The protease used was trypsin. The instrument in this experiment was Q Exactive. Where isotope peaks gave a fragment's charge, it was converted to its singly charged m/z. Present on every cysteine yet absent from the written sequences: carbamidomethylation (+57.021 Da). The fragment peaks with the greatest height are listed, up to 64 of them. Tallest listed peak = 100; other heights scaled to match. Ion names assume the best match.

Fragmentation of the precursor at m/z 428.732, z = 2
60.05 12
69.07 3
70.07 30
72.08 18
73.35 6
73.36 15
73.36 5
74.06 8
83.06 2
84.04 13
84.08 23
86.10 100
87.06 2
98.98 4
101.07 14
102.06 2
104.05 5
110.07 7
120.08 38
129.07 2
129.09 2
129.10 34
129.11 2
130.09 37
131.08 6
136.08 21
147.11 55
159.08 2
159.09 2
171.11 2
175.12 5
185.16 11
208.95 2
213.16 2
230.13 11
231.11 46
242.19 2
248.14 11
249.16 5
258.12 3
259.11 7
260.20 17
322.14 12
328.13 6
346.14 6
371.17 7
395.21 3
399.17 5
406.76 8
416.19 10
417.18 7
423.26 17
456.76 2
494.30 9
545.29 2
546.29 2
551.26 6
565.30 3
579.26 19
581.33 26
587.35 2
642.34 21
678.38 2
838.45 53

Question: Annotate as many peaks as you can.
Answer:
60.05	imm(S)
84.04	imm(Q-NH3)
84.08	imm(K-NH3)
86.10	imm(L/I)
101.07	a1
120.08	imm(F)
129.10	y1-H2O
130.09	y1-NH3
131.08	internal-SA-CO
136.08	imm(Y)
147.11	y1
159.08	internal-SA
242.19	y2-H2O
248.14	a2
258.12	b2-H2O
259.11	b2-NH3
260.20	y2
322.14	internal-SAY
346.14	b3-NH3
416.19	b4-H2O
417.18	b4-NH3
423.26	y3
494.30	y4
579.26	b5-H2O
581.33	y5

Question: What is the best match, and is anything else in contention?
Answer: {"QFSAYIK": "98%"}